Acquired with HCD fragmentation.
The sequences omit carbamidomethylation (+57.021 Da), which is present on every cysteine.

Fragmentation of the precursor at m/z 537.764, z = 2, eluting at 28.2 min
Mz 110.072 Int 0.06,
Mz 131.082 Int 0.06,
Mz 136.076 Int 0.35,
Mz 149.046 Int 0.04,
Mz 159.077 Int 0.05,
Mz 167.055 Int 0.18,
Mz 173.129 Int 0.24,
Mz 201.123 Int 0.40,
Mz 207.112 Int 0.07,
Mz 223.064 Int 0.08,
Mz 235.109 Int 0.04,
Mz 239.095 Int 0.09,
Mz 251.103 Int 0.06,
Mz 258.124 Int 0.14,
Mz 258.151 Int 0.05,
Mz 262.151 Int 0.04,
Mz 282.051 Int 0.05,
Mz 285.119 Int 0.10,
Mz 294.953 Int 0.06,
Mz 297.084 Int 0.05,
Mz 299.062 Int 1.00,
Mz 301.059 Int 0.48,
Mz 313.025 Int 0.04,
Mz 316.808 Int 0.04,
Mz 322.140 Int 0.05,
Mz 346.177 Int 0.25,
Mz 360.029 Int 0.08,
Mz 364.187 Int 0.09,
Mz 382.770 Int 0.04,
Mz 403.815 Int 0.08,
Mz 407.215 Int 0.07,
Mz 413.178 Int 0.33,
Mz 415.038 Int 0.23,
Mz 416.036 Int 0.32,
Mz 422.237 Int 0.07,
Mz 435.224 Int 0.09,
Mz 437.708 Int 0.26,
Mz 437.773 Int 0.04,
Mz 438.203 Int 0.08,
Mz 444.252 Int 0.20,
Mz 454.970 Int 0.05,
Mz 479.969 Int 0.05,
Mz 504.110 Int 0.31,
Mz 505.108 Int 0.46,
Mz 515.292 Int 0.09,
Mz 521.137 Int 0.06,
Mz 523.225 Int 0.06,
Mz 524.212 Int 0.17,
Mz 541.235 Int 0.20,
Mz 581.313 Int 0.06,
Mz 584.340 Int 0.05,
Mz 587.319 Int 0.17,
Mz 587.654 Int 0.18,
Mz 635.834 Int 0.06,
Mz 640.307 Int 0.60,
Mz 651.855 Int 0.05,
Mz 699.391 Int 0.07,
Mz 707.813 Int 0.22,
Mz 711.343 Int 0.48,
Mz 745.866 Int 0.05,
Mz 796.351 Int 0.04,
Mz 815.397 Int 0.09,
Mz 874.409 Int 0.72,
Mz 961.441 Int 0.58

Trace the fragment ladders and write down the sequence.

At charge 2+, a precursor m/z of 537.764 gives a neutral mass of 1073.513 Da.

The y ions, taken from the C-terminus, build up from water plus a proton (19.018):
y2 285.119: +266.101 = a gap that could be E + H
y? 413.178: +128.059 = a gap that could be Q, or A + G
y? 541.235: +128.057 = Q
y? 640.307: +99.072 = V
y? 711.343: +71.036 = A
y? 874.409: +163.066 = Y
y? 961.441: +87.032 = S
From the end of the y ladder to the whole peptide (MH+): 113.08 = L/I

From a start of one proton (1.007), the b ions read from the N-terminal end:
b2 201.123: +200.116 = a gap that could be L/I + S, or T + V
b3 364.187: +163.064 = Y
b4 435.224: +71.037 = A

Together the steps give LSYAVQ{128.059}{266.101}, with each open stretch written as its mass. L is written for L/I.

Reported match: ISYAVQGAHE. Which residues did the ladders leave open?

GA weighs 128.059, for the gap of 128.059.
HE weighs 266.102, for the gap of 266.101.
Calculated mass 1073.514 Da; observed 1073.513 Da.

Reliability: 0.99
Annotated peaks:
imm(H)	110.072
imm(Y)	136.076
a2	173.129
b2	201.123
int(YA-CO)	207.112
int(YA)	235.109
int(SY)	251.103
y2	285.119
int(SYA)	322.140
b3-H2O	346.177
b3	364.187
y4	413.178
b4	435.224
y8++	437.708
y5-H2O	523.225
y5-NH3	524.212
y5	541.235
y6	640.307
y7	711.343
y8	874.409
y9	961.441